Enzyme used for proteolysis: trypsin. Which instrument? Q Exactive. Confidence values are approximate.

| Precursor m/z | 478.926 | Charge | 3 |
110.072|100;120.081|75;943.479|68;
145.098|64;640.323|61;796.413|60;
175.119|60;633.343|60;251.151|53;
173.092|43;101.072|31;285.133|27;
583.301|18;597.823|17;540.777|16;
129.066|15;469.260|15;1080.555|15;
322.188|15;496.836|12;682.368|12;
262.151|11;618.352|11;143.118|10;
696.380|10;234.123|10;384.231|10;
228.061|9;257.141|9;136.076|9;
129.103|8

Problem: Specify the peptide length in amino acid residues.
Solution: Peptide length = 13 residues.

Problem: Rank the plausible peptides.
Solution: AGILHFGVGNFFR
P(correct): 0.99
Runners-up: none in contention

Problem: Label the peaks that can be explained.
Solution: y1 at 175.119, y2 at 322.188, y3 at 469.260, y4 at 583.301, y5 at 640.323, y7 at 796.413, y8 at 943.479, y9 at 1080.555, y9++ at 540.777, y12++ at 682.368, b2 at 129.066, b7 at 696.380, a2 at 101.072, internal LH at 251.151, internal HF-CO at 257.141, internal HF at 285.133, imm(H) at 110.072, imm(F) at 120.081

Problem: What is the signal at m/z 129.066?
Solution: What appears at m/z 129.066 is b2, namely the first 2 residues (AG), charge 1+.

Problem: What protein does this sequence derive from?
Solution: Mannitol dehydrogenase, C-terminal domain (Pden_4177, A1B9P7), residues 26 to 38.

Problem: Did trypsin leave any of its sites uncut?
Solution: There are none.

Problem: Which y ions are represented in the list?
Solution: y1, y2, y3, y4, y5, y7, y8, y9 and y12.